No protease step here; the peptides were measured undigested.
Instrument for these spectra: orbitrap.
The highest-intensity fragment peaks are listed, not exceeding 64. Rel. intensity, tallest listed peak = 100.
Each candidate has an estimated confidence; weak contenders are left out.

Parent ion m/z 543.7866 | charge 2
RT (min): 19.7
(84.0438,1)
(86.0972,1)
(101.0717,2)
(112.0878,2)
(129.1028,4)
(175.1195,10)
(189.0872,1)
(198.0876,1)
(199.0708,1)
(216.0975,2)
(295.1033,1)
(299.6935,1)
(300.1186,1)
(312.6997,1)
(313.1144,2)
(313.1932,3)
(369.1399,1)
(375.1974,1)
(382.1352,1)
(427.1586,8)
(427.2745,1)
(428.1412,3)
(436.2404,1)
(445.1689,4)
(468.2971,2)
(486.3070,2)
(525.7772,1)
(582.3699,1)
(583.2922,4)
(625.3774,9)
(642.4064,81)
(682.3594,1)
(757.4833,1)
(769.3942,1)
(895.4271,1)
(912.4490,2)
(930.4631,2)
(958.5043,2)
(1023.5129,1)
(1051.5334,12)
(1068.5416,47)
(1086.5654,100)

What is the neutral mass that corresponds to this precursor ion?
Take the m/z, subtract 1.00728, multiply what remains by 2, and you get 1085.559 Da.

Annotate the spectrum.
175.1195 y1 | 642.4064 y5 | 436.2404 y7(2+) | 958.5043 y8 | 216.0975 b2 | 445.1689 b4 | 912.4490 b8 | 427.2745 y3-NH3 | 625.3774 y5-NH3 | 312.6997 y5-H2O(2+) | 313.1932 y5-NH3(2+) | 198.0876 b2-H2O | 199.0708 b2-NH3 | 313.1144 b3-NH3 | 427.1586 b4-H2O | 428.1412 b4-NH3 | 895.4271 b8-NH3 | 101.0717 a1 | 1086.5654 precursor | 84.0438 Q-NH3 immonium | 86.0972 L/I immonium | 112.0878 R-NH3 immonium

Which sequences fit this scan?
QSNDPTLRR
ID confidence: strong
Competing matches: -

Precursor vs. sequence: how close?
Error in ppm: +0.8 (calculated m/z 543.7862).

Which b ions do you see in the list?
b2, b4 and b8.